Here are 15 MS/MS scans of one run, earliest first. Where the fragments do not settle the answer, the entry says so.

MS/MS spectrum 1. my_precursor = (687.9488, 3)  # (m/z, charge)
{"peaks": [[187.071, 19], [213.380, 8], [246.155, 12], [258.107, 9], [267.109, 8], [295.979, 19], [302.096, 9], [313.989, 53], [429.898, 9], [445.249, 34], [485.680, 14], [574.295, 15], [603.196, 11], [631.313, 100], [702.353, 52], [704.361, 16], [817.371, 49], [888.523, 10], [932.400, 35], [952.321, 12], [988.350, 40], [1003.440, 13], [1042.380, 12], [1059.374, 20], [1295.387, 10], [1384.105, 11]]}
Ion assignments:
y2 +AR	246.155
y4 +AQ	445.249
y5 +E	574.295
y6 +G	631.313
y7 +A	702.353
y8 +D	817.371
y9 +D	932.400
y10 +A	1003.440
b13	988.350
int. GE	187.071
int. DAA	258.107
int. ADD	302.096
Suggested sequence: AAGGEGGDGGSGDAADDAGEAQAR
Confidence: probable, 90%
Other candidates: none close
Mods: none
Mass error: -1.1 ppm
Backbone bonds with an ion: 9 of 23

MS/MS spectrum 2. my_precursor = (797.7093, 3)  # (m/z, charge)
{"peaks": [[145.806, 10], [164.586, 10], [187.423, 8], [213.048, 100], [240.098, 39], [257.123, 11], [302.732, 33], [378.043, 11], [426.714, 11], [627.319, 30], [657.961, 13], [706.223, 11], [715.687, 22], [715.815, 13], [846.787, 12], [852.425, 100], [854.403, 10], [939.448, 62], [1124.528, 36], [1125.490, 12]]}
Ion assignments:
y7	627.319
y9 +PQ	852.425
y9^2	426.714
y10 +S	939.448
y12 +GQ	1124.528
b2 +QQ	257.123
b2-17	240.098
Suggested sequence: QQQQQGQGQQQGQSPQGGSGPPR
Confidence: uncertain, 60%
Other candidates: none close

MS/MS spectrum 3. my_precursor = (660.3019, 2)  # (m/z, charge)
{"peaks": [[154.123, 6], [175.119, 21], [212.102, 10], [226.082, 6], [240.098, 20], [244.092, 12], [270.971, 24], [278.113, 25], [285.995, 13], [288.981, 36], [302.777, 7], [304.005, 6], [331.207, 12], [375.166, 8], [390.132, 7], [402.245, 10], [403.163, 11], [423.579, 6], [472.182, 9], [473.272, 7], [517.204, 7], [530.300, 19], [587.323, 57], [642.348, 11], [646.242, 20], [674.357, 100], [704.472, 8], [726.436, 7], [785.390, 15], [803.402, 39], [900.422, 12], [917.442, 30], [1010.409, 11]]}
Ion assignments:
y1 +R	175.119
y3 +GV	331.207
y4 +A	402.245
y6 +GA	530.300
y7 +G	587.323
y8 +S	674.357
y9 +E	803.402
y10 +N	917.442
b2 +[Gln->pyro-Glu]-QQ	240.098
b3 +Y	403.163
b4 +N	517.204
b5 +E	646.242
y9-18	785.390
y10-17	900.422
a2	212.102
a3	375.166
int. NE-18	226.082
int. NE	244.092
int. YN	278.113
Suggested sequence: [Gln->pyro-Glu]-QQYNESGGAAGVR
Confidence: secure, 99%
Other candidates: none close
Mods: cyclisation to pyroglutamate on the N-terminus
Mass error: -0.7 ppm
Backbone bonds with an ion: 9 of 12

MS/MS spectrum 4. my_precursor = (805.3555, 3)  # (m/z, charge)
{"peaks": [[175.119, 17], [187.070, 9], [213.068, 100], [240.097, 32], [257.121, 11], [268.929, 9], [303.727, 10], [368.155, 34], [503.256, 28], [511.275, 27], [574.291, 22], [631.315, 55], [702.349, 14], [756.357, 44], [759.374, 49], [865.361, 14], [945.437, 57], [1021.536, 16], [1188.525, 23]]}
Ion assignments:
y1 +R	175.119
y5	503.256
y6 +A	574.291
y7 +G	631.315
y8 +A	702.349
y9 +G	759.374
y11 +GE	945.437
y14 +GGE	1188.525
b2 +QQ	257.121
b2-17	240.097
b3-17	368.155
int. DA	187.070
Suggested sequence: QQQPTGANGASDAGGEGEGAGAGAAER
Confidence: probable, 90%
Other candidates: none close
Mods: none
Mass error: -1.8 ppm
Backbone bonds with an ion: 9 of 26

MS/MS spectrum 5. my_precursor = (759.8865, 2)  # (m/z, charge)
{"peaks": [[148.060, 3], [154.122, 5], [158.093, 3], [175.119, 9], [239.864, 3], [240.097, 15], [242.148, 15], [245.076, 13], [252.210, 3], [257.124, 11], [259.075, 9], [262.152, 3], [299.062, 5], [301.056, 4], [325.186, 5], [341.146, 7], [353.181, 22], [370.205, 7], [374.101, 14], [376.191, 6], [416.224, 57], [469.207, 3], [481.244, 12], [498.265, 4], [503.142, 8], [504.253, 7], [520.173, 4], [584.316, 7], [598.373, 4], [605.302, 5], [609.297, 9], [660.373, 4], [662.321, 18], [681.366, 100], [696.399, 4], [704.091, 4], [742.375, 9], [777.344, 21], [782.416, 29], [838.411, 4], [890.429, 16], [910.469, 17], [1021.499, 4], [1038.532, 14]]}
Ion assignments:
y1 +R	175.119
y2 +S	262.152
y4 +PG	416.224
y6 +PA	584.316
y7 +P	681.366
y8 +T	782.416
y9 +Q	910.469
y10 +Q	1038.532
b2 +[Gln->pyro-Glu]-QQ	240.097
b3 +L	353.181
b4 +Q	481.244
b5 +Q	609.297
b7 +QT	838.411
y1-17	158.093
y10-17	1021.499
a3	325.186
int. QL	242.148
int. QQ	257.124
int. QLQ	370.205
int. QLQQ	498.265
Suggested sequence: [Gln->pyro-Glu]-QQLQQQTPPAPGSR
Confidence: secure, 99%
Other candidates: none close
Mods: cyclisation to pyroglutamate on the N-terminus
Mass error: -0.1 ppm
Backbone bonds with an ion: 10 of 13

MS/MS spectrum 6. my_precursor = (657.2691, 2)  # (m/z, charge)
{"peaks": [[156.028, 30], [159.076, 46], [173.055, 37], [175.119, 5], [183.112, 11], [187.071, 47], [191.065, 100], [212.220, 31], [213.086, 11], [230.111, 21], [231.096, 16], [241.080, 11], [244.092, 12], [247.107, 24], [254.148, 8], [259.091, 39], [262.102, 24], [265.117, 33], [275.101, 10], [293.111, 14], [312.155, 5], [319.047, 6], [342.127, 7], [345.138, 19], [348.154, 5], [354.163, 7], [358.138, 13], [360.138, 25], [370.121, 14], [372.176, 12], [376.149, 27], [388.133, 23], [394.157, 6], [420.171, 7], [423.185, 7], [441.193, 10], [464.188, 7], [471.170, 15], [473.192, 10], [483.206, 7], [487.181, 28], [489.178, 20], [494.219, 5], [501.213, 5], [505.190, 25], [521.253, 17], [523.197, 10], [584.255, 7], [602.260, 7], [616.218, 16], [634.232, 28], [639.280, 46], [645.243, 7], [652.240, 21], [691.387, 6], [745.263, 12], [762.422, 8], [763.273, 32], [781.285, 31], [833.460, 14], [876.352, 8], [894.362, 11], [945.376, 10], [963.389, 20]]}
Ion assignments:
y2 +DG	191.065
y3 +A	262.102
y5 +SA	420.171
b2 +EY	293.111
b3 +T	394.157
b4 +E	523.197
b5 +E	652.240
b6 +E	781.285
b7 +L	894.362
y2-18	173.055
y3-18	244.092
b2-18	275.101
b3-18	376.149
b4-18	505.190
b5-18	634.232
b6-18	763.273
b7-18	876.352
b8-18	963.389
a2	265.117
int. SAA	230.111
int. TEE-18	342.127
int. SAAD	345.138
int. EEL-18	354.163
int. TEE	360.138
int. EEE-18	370.121
int. EEL	372.176
int. EEE	388.133
int. TEEE	489.178
int. EEEL	501.213
Suggested sequence: EYTEEELSAADG
Confidence: secure, 99%
Other candidates: none close
Mods: none
Mass error: -5.3 ppm
Backbone bonds with an ion: 8 of 11

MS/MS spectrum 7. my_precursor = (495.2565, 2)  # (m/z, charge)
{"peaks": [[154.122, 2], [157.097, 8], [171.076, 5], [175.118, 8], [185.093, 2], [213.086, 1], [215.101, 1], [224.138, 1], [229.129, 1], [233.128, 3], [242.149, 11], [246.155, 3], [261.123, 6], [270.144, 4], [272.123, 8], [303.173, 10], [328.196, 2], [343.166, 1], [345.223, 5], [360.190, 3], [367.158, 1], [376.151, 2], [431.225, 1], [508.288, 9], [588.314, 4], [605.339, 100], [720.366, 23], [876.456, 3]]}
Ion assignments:
y1 +R	175.118
y2 +A	246.155
y3 +V	345.223
y4 +Y	508.288
y5 +P	605.339
y5^2	303.173
y6 +D	720.366
y8 +GV	876.456
b2 +[Acetyl]-AG	171.076
b3 +V	270.144
y2-17	229.129
y3-17	328.196
y5-17	588.314
b4-18	367.158
a3	242.149
int. GV	157.097
int. DP-28	185.093
int. DP	213.086
int. VD	215.101
int. PY-28	233.128
int. PY	261.123
int. GVD	272.123
int. PYV	360.190
int. DPY	376.151
int. PYVA	431.225
Suggested sequence: [Acetyl]-AGVDPYVAR
Confidence: secure, 99%
Other candidates: none close
Mods: acetylation on the N-terminus
Mass error: +0.7 ppm
Backbone bonds with an ion: 8 of 8

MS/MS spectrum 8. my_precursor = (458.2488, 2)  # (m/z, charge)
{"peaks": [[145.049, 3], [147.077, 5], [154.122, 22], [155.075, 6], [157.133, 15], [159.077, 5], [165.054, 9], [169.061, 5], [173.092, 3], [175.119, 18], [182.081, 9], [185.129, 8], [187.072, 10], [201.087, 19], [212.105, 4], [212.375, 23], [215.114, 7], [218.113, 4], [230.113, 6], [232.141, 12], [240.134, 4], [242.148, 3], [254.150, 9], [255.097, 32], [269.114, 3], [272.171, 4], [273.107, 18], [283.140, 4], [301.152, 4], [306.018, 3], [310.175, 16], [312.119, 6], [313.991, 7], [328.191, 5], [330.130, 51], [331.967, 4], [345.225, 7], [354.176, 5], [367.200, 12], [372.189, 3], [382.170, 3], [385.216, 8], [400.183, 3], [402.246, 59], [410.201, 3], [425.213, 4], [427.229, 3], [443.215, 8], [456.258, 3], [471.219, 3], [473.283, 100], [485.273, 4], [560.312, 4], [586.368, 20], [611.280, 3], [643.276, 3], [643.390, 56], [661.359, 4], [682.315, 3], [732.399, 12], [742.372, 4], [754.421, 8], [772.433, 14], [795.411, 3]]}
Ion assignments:
y1 +R	175.119
y2 +G	232.141
y3 +L	345.225
y4 +G	402.246
y5 +A	473.283
y6 +L	586.368
y7 +G	643.390
y8 +E	772.433
b2 +[Acetyl]-TE	273.107
b3 +G	330.130
b4 +L	443.215
y2-17	215.114
y4-17	385.216
y5-17	456.258
y8-18	754.421
b2-18	255.097
b3-18	312.119
int. LA-28	157.133
int. EG-28	159.077
int. EG-18	169.061
int. LA	185.129
int. EG	187.072
int. GLA	242.148
Suggested sequence: [Acetyl]-TEGLAGLGR
Confidence: secure, 99%
Other candidates: none close
Mods: acetylation on the N-terminus
Mass error: +1.0 ppm
Backbone bonds with an ion: 8 of 8

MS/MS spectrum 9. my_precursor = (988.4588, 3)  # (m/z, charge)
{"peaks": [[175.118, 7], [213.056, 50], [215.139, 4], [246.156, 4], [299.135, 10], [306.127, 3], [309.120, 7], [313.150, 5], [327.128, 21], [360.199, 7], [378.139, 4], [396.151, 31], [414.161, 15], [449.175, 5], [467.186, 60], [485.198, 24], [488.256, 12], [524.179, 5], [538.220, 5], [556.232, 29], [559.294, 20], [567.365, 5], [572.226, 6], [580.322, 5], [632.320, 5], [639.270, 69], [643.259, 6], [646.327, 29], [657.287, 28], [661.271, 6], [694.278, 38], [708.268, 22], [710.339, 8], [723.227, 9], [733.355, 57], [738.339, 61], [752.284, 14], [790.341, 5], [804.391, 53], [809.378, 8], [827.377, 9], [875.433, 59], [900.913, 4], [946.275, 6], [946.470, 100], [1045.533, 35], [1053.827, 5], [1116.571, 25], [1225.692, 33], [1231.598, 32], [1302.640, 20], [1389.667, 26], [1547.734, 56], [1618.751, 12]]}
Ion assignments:
y1 +R	175.118
y2 +A	246.156
y3 +N	360.199
y4 +Q	488.256
y5 +A	559.294
y6 +S	646.327
y7 +S	733.355
y8 +A	804.391
y9 +A	875.433
y10 +A	946.470
y11 +V	1045.533
y12 +A	1116.571
y13 +D	1231.598
y14 +A	1302.640
y15 +S	1389.667
y17 +GT	1547.734
y18 +A	1618.751
b4	327.128
b5 +S	414.161
b6 +A	485.198
b7 +A	556.232
b8 +T	657.287
b10 +VA	827.377
b4-18	309.120
b5-18	396.151
b6-18	467.186
b7-18	538.220
b8-18	639.270
b9-18	738.339
b10-18	809.378
a4	299.135
Suggested sequence: [Gln->pyro-Glu]-QGSASAATVAGSSADTAGTSADAVAAASSAQNAR
Confidence: secure, 99%
Other candidates: none close
Mods: cyclisation to pyroglutamate on the N-terminus
Mass error: +1.5 ppm
Backbone bonds with an ion: 23 of 33

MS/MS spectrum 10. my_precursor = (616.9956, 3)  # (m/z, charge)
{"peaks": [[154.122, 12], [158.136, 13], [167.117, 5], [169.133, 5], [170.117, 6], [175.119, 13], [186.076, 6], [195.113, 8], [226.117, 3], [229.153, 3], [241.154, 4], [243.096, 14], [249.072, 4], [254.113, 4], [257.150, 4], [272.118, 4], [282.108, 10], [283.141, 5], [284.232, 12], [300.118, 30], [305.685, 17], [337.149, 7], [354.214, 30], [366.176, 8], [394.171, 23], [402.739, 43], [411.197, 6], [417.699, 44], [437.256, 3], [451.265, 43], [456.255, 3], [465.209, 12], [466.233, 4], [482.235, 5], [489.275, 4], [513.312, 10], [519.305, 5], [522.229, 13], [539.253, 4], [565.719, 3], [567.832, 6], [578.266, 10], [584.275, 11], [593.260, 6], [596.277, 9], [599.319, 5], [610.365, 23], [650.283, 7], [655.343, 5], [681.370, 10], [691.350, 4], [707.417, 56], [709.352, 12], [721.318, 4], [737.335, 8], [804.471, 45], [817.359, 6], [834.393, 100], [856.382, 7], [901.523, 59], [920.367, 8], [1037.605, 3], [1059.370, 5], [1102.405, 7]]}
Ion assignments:
y1 +R	175.119
y5	513.312
y6 +P	610.365
y6^2	305.685
y7 +P	707.417
y7^2	354.214
y8 +P	804.471
y8^2	402.739
y9 +P	901.523
y9^2	451.265
b4	337.149
b5 +G	394.171
b6 +A	465.209
b7 +G	522.229
b9 +AG	650.283
b10 +A	721.318
b12-18	817.359
a5	366.176
int. PP-28	167.117
int. PP	195.113
int. GAP	226.117
int. GAPG	283.141
int. PGAGAG	411.197
Suggested sequence: [Gln->pyro-Glu]-QGAPGAGAGAGGLPPPPPLAGR
Confidence: secure, 99%
Other candidates: none close
Mods: cyclisation to pyroglutamate on the N-terminus
Mass error: +0.4 ppm
Backbone bonds with an ion: 12 of 21

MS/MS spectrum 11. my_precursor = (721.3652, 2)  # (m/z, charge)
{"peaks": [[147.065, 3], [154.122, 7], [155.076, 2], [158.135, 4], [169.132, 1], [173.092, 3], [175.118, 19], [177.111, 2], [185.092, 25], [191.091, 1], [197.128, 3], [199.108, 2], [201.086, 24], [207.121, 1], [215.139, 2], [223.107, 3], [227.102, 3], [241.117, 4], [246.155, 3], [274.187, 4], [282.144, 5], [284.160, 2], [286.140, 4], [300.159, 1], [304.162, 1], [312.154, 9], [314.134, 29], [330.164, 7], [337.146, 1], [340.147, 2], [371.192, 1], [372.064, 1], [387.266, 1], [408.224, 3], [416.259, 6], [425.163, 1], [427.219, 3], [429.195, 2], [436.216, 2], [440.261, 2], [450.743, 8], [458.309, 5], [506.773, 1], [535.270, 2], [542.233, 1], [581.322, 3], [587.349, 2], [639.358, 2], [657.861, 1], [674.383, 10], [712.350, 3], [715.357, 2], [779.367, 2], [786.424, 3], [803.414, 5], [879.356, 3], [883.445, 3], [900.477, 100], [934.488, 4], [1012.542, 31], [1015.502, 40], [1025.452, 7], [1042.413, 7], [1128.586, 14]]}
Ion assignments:
y1 +R	175.118
y2 +V	274.187
y3 +L	387.266
y4 +A	458.309
y5 +E	587.349
y6 +S	674.383
y7 +E	803.414
y8 +P	900.477
y8^2	450.743
y9 +D	1015.502
y10 +I	1128.586
b2 +[Acetyl]-AA	185.092
b3 +E	314.134
b4 +I	427.219
y8-17	883.445
a3	286.140
precursor-18^2	712.350
int. AE-28	173.092
int. PE-28	199.108
int. AE	201.086
int. PE	227.102
int. AEID	429.195
Suggested sequence: [Acetyl]-AAEIDPESEALVR
Confidence: secure, 99%
Other candidates: none close
Mods: acetylation on the N-terminus
Mass error: +4.3 ppm
Backbone bonds with an ion: 11 of 12

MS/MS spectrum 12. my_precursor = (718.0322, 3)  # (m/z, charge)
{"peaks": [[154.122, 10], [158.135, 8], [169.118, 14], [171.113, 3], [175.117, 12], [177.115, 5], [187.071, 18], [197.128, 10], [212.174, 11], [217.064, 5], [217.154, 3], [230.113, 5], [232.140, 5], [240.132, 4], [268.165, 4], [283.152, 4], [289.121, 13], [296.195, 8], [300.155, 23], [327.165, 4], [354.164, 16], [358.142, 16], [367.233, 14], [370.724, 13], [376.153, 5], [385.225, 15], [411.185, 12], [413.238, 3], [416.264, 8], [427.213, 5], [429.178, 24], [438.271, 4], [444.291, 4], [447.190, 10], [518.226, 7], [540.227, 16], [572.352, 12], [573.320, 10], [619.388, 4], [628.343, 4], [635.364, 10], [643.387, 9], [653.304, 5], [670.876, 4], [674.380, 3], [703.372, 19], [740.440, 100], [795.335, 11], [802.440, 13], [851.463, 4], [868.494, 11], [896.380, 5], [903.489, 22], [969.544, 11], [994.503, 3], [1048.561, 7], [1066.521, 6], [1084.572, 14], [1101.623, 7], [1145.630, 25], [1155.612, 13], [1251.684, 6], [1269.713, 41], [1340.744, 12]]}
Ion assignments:
y1 +R	175.117
y2 +G	232.140
y4 +LV	444.291
y6 +GA	572.352
y7 +A	643.387
y8 +P	740.440
y8^2	370.724
y9 +Q	868.494
y10 +T	969.544
y11 +D	1084.572
y12 +A	1155.612
b3 +[Gln->pyro-Glu]-QEL	354.164
b4 +G	411.185
b5 +E	540.227
b6 +L	653.304
y9-17	851.463
int. ELG	300.155
int. TQP	327.165
int. LGEL	413.238
Suggested sequence: [Gln->pyro-Glu]-QELGELSGSLADTQPAGALVGR
Confidence: secure, 99%
Other candidates: none close
Mods: cyclisation to pyroglutamate on the N-terminus
Mass error: -2.8 ppm
Backbone bonds with an ion: 14 of 21

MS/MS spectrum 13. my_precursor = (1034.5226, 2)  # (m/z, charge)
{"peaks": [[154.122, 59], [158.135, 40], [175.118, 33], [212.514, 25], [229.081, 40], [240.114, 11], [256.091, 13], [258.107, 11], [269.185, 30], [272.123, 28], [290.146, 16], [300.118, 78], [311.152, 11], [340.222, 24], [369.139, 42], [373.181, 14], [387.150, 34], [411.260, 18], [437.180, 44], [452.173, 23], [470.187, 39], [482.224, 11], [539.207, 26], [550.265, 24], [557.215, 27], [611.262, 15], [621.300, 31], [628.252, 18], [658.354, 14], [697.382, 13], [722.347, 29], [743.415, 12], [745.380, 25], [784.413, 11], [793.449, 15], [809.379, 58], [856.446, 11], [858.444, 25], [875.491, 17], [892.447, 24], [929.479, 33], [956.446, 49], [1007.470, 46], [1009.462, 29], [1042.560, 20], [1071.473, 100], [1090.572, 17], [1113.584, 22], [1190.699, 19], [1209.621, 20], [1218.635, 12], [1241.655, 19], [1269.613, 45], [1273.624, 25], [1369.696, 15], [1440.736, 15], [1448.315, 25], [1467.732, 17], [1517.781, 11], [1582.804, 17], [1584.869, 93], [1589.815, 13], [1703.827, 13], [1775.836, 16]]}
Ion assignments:
y1 +R	175.118
y8	743.415
y9 +D	858.444
y10 +A	929.479
y11 +L	1042.560
y12 +A	1113.584
y13 +Q	1241.655
y14 +Q	1369.696
y15 +A	1440.736
b2 +QE	258.107
b4-17	482.224
b5-17	611.262
b7-18	809.379
b9-17	1009.462
Suggested sequence: QELQEAQQALADAQGLAAGR
Confidence: secure, 99%
Other candidates: none close
Mods: none
Mass error: -1.9 ppm
Backbone bonds with an ion: 10 of 19

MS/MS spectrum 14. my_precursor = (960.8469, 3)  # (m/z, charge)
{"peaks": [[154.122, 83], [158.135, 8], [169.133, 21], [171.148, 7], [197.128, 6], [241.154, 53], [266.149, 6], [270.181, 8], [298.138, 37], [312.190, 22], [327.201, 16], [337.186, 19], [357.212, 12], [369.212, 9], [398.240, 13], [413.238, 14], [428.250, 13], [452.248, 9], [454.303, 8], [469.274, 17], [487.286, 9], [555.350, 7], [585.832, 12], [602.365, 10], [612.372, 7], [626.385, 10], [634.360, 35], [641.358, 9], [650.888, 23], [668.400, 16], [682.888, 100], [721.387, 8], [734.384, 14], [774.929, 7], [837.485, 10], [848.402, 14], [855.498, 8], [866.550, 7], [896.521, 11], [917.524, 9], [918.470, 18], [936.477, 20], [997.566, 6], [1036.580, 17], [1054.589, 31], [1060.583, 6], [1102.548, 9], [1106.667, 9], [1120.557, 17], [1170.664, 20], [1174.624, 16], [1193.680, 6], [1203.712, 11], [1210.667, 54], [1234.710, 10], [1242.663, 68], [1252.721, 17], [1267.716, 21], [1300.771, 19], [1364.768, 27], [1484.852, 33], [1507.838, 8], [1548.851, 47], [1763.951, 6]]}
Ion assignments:
y9	917.524
y12 +PGV	1170.664
y12^2	585.832
y13 +P	1267.716
y13^2	634.360
y14 +P	1364.768
y14^2	682.888
y16 +PS	1548.851
y16^2	774.929
y19 +GSA	1763.951
y27^2	1242.663
b3 +[Acetyl]-SAP	298.138
y12-64	1106.667
y13-64	1203.712
y13-64^2	602.365
y14-64	1300.771
y14-64^2	650.888
y16-64	1484.852
y27-64^2	1210.667
int. PPA	266.149
int. PPAA	337.186
Suggested sequence: [Acetyl]-SAPVPPAAPTSVGSAPSPPPGVGALM[Oxidation]LIAGR
Confidence: probable, 90%
Other candidates: none close
Mods: acetylation on the N-terminus and oxidation on M26
Mass error: -0.9 ppm
Backbone bonds with an ion: 8 of 30

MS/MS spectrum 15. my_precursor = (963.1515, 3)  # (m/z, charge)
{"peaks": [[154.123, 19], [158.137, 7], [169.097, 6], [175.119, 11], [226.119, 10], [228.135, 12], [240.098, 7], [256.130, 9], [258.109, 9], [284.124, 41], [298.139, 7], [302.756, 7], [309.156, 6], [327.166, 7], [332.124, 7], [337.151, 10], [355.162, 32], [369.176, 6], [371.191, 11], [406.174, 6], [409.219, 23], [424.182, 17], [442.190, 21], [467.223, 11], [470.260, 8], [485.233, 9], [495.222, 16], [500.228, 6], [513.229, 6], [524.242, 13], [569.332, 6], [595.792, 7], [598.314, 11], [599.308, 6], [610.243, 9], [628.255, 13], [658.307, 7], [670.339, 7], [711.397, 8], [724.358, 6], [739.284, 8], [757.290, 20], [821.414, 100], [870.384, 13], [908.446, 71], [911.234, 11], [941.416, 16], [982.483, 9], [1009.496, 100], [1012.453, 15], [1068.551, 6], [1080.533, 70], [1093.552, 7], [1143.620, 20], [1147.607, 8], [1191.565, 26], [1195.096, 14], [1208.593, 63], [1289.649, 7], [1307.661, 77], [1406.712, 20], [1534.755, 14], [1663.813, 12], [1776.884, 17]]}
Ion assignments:
y1 +R	175.119
y3 +AY	409.219
y4 +D	524.242
y6 +TV	724.358
y7 +P	821.414
y8 +S	908.446
y9 +T	1009.496
y10 +A	1080.533
y11 +Q	1208.593
y12 +V	1307.661
y13 +V	1406.712
y15 +EQ	1663.813
y16 +L	1776.884
b3 +[Acetyl]-SGP	284.124
b4 +A	355.162
b5 +S	442.190
b6 +A	513.229
b7 +D	628.255
b8 +E	757.290
b9 +L	870.384
b10 +A	941.416
b11 +A	1012.453
y11-17	1191.565
y11-18^2	595.792
y12-18	1289.649
b4-18	337.151
b5-18	424.182
b6-18	495.222
b7-18	610.243
b8-18	739.284
a3	256.130
a4	327.166
a6	485.233
int. PA	169.097
int. GPA	226.119
int. QV	228.135
int. EQ-18	240.098
int. EQ	258.109
int. LEQ	371.191
int. VLEQ	470.260
Suggested sequence: [Acetyl]-SGPASADELAAVLEQVVQATSPTVDAYR
Confidence: secure, 99%
Other candidates: none close
Mods: acetylation on the N-terminus
Mass error: +2.8 ppm
Backbone bonds with an ion: 22 of 27

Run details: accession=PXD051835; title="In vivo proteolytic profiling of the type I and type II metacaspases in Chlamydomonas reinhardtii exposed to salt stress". Sample from Chlamydomonas reinhardtii. Cell lysis, protein N-termini and lysines butyrylated with light (wild type) or heavy 13C4 (mutant) NHS-butyrate, 1:1 mixing, ArgC-like trypsin digestion, SCX N-terminal peptide enrichment, methionine oxidation; nanoLC C18, Q Exactive HF DDA top-8. The protease used was trypsin. Measured on Q Exactive HF.